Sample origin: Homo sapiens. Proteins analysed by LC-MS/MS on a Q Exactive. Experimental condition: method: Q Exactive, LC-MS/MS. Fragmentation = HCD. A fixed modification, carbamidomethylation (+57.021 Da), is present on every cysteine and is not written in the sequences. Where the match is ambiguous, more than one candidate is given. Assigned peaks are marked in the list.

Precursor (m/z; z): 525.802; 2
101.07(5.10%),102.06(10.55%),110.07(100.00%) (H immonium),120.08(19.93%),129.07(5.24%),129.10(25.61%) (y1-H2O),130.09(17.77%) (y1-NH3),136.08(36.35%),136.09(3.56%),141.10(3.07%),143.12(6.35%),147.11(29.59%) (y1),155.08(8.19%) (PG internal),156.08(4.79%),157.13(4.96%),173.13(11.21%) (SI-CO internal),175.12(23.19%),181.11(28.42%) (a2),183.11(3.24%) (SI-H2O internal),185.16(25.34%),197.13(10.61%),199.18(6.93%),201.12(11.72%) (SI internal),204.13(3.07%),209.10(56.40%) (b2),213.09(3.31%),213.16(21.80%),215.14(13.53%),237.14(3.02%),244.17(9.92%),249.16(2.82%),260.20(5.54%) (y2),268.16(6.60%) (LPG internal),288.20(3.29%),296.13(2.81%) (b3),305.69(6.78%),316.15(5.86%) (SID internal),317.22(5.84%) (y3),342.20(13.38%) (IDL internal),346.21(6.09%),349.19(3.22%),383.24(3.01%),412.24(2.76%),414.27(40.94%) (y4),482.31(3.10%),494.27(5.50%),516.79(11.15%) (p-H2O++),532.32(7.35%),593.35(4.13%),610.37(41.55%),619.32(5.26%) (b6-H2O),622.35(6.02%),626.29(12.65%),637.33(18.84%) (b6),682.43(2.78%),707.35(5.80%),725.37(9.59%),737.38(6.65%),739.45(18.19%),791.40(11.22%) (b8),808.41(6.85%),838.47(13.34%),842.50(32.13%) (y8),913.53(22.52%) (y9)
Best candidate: HASIDLPGIK
Estimated confidence: 99%
Mods: none; Explained intensity: 55%; Taxon: Homo sapiens